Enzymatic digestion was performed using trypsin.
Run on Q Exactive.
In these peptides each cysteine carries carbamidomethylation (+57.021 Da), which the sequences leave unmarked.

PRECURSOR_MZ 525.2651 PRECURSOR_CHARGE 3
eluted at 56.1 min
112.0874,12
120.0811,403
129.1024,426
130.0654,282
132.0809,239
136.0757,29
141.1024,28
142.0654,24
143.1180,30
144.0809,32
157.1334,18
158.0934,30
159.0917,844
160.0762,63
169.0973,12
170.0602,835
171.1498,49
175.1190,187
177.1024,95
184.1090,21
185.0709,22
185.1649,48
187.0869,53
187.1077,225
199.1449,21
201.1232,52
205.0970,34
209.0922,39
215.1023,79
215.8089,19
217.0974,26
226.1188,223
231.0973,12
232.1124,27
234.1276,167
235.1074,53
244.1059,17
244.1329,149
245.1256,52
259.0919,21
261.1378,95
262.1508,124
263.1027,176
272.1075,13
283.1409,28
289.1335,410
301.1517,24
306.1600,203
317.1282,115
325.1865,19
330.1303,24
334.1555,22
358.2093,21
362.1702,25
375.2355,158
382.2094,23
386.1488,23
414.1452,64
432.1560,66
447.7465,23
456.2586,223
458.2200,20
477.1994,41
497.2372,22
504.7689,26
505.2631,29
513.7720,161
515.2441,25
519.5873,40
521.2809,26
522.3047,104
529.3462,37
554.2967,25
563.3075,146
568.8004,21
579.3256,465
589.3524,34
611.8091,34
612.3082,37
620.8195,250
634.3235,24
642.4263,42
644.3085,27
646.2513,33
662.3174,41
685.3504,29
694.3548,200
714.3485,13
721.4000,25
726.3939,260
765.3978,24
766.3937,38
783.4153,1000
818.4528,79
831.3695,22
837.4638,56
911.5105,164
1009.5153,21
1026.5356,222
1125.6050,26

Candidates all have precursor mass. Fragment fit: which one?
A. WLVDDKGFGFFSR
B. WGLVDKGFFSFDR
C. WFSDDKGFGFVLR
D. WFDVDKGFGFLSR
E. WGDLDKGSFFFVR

(D)
b and y ions matched: 3 for A, 4 for B, 4 for C, 16 for D and 3 for E.

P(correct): 0.99
Matched peaks: 112.0874 is Imm-R-NH3, 120.0811 is Imm-F, 158.0934 is y1-NH3, 159.0917 is Imm-W, 175.1190 is y1, 177.1024 is internal-GF-CO, 187.1077 is internal-DV-CO, 201.1232 is internal-LS, 205.0970 is internal-GF, 215.1023 is internal-DV, 235.1074 is internal-FD-CO, 245.1256 is y2-NH3, 262.1508 is y2, 263.1027 is internal-FD, 301.1517 is internal-DKG, 306.1600 is a2, 330.1303 is internal-DVD, 334.1555 is b2, 358.2093 is y3-NH3, 362.1702 is internal-FDV, 375.2355 is y3, 447.7465 is y8-NH3++, 456.2586 is y8++, 477.1994 is internal-FDVD, 504.7689 is y9-H2O++, 505.2631 is y9-NH3++, 513.7720 is y9++, 519.5873 is p-NH3+++, 522.3047 is y4, 554.2967 is y10-H2O++, 563.3075 is y10++, 579.3256 is y5, 611.8091 is y11-H2O++, 612.3082 is y11-NH3++, 620.8195 is y11++, 685.3504 is y12-H2O++, 694.3548 is y12++, 726.3939 is y6, 765.3978 is y7-H2O, 766.3937 is y7-NH3, 783.4153 is y7, 831.3695 is b7-NH3, 911.5105 is y8, 1009.5153 is y9-NH3, 1026.5356 is y9, 1125.6050 is y10